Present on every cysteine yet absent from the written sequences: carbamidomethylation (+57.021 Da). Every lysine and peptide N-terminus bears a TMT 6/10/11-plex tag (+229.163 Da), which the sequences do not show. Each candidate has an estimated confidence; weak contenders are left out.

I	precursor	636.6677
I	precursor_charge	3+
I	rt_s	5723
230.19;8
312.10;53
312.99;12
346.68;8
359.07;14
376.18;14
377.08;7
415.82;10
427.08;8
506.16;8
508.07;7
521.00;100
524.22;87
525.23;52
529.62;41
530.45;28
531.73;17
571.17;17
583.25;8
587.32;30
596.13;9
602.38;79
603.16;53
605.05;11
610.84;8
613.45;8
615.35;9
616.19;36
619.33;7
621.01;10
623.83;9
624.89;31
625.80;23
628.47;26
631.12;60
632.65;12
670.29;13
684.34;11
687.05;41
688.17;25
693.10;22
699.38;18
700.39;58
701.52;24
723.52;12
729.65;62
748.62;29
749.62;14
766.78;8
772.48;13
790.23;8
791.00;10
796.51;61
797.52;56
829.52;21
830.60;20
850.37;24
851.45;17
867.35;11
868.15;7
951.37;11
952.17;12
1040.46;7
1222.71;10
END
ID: FPLIEQTYYPN(+0.98)HR (near certain)
Explained intensity: 40%
Backbone bonds with an ion: 10 of 12
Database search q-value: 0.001
Taxon: Mus musculus
Order taken from the database: P2-L3
Annotation: y2 (312.10), y3 (427.08), y4-H2O (506.16), b7-H2O++ (521.00), y4 (524.22), b7++ (529.62), b3 (587.32), b8-H2O++ (602.38), y9++ (605.05), y5-NH3 (670.29), b9++ (693.10), b4 (700.39), b4 isotope (701.52), y12++ (766.78), b5 (829.52), y6 (850.37), b12++ (867.35), y7 (951.37), b7-H2O (1040.46)

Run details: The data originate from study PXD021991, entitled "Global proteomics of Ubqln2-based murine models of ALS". Species in the dataset: Homo sapiens and Mus musculus. Conditions of this sample: material: hippocampus; tmt channels: Ubqln2 knockout and wild type littermates mixed; method: TMT10-plex SPS-MS3, Orbitrap Fusion; fraction: 2. enzyme=trypsin. Peptides were fragmented with CID. Fragment masses are of low resolution, good to about 0.5 m/z.